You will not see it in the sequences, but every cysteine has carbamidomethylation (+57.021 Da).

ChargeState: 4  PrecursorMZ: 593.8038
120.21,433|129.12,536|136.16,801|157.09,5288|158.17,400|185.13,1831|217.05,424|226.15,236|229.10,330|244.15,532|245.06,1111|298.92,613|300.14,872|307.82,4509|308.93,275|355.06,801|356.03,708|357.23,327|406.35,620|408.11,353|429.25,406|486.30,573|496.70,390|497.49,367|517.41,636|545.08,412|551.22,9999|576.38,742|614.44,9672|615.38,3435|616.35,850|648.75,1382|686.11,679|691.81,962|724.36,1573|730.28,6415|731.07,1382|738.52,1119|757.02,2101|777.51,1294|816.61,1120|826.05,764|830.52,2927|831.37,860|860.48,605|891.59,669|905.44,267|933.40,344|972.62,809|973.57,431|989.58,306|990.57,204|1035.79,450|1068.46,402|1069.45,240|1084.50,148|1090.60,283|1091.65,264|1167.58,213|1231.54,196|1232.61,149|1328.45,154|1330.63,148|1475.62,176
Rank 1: ALDEYYDKHFTEFVPLRTK
Reliability: 99%
Lower-ranked matches: -
Mass error: +0.5 ppm; Bonds covered: 9 of 18; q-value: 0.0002; Species: Mus musculus; Stretches of unproven order: A1-L2, Y5-F10, L16-K19
Annotated peaks: 614.44 y5, 730.28 y17³⁺, 157.09 a2, 307.82 y5²⁺, 615.38 y5 isotope, 830.52 b13²⁺, 757.02 b12²⁺, 185.13 b2, 724.36 y17-H2O³⁺ or y17-NH3³⁺, 648.75 y15³⁺, 691.81 y16³⁺, 300.14 b3, 972.62 y15²⁺ or y8-NH3, 136.16 immonium Y, 517.41 y4, 860.48 y7, 129.12 y1-H2O, 120.21 immonium F, 429.25 b4, 989.58 y8, 1090.60 y9, 990.57 y8 isotope

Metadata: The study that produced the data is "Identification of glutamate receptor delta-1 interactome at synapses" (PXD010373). The sample under study is from Mus musculus. Experimental condition: strain: Swiss; material: brain synaptic membrane fraction; time: postnatal day 15; extract: immunoprecipitation, on-bead tryptic digest. Proteins were subjected to digestion with trypsin. How were the spectra acquired? On Orbitrap Fusion Lumos, using HCD. Fragments were measured at unit resolution, so match them within 0.5 m/z.